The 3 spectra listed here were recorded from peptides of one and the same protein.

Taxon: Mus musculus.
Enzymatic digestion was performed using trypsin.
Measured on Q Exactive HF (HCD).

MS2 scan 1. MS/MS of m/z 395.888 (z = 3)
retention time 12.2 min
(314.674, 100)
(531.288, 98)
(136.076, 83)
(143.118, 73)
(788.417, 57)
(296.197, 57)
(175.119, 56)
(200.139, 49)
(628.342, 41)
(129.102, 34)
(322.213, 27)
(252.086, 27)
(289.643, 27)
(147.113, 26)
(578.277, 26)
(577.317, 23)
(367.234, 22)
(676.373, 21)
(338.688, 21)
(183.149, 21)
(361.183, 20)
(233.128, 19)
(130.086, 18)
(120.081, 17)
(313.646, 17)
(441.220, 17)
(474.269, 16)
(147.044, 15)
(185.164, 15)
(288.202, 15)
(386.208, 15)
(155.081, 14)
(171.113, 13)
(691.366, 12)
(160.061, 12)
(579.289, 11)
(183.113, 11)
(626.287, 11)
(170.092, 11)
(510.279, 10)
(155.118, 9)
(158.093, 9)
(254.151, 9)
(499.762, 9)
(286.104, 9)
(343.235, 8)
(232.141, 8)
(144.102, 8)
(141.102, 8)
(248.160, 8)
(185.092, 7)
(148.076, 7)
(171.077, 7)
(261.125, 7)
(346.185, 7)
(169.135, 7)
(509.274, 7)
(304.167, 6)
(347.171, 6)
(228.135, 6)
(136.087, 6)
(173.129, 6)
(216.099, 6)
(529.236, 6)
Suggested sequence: GLNIPLHHER (confident, 99%)
Marked peaks:
ion	m/z
a2	143.118
y1-NH3	158.093
b2	171.113
y1	175.119
y4²⁺	289.643
y5²⁺	346.185
y3	441.220
y8-NH3²⁺	499.762
y4	578.277
y5	691.366
y6	788.417

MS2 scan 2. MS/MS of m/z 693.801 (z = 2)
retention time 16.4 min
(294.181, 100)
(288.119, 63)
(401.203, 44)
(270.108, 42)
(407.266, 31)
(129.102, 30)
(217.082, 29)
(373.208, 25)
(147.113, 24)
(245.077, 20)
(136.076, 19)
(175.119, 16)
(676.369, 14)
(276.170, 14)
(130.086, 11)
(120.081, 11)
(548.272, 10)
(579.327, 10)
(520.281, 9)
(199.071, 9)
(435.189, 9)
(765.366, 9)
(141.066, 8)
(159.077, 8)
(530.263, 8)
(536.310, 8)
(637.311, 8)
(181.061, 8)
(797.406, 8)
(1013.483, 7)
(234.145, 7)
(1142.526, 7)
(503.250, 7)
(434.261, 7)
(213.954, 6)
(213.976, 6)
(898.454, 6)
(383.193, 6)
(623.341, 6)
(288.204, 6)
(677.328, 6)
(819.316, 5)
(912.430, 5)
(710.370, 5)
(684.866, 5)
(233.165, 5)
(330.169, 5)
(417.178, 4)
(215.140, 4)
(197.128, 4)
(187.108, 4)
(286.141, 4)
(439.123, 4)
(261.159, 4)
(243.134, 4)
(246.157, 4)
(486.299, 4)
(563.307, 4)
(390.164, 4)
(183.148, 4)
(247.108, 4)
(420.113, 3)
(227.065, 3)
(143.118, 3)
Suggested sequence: DEEDTSFESLSK (confident, 99%)
Marked peaks:
ion	m/z
immonium F	120.081
y1-H2O	129.102
y1-NH3	130.086
y1	147.113
a2	217.082
b2-H2O	227.065
y2	234.145
b2	245.077
y4	434.261
y5	563.307
y6	710.370
y7	797.406
y8	898.454
y9	1013.483
y10	1142.526

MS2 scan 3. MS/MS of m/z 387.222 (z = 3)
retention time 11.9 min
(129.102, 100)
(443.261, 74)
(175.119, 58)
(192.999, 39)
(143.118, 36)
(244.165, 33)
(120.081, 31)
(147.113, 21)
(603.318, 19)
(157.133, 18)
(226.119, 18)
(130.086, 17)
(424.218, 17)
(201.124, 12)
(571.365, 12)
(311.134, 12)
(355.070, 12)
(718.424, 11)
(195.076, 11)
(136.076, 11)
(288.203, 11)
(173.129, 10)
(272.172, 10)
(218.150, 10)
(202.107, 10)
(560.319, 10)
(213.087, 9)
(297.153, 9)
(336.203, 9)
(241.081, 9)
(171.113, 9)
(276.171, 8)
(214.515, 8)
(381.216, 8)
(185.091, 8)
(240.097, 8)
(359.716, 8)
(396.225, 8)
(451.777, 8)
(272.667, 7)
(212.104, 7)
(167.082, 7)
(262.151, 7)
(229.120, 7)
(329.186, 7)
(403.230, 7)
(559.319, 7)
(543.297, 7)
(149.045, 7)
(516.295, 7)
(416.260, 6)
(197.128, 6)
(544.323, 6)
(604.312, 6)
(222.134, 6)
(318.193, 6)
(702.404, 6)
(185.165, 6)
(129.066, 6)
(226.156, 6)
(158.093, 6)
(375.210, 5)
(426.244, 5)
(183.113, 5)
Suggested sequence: QEALFKPQAK (confident, 99%)
Marked peaks:
ion	m/z
immonium F	120.081
y1-H2O	129.102
y1-NH3	130.086
y1	147.113
y2-NH3	201.124
y2	218.150
y4²⁺	222.134
b2-H2O	240.097
b2-NH3	241.081
internal-PQA	297.153
b3-H2O	311.134
y3-NH3	329.186
y6²⁺	359.716
precursor-H2O³⁺	381.216
y7²⁺	416.260
b4-H2O	424.218
y4	443.261
y8²⁺	451.777
y9²⁺	516.295
y6	718.424

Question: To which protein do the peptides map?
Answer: TRAF family member-associated NF-kappa-B activator (Tank, P70347).

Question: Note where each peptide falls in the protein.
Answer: GLNIPLHHER (159-168), QEALFKPQAK (223-232), DEEDTSFESLSK (253-264).

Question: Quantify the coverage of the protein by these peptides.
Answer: A total of 32 of 448 residues (7%).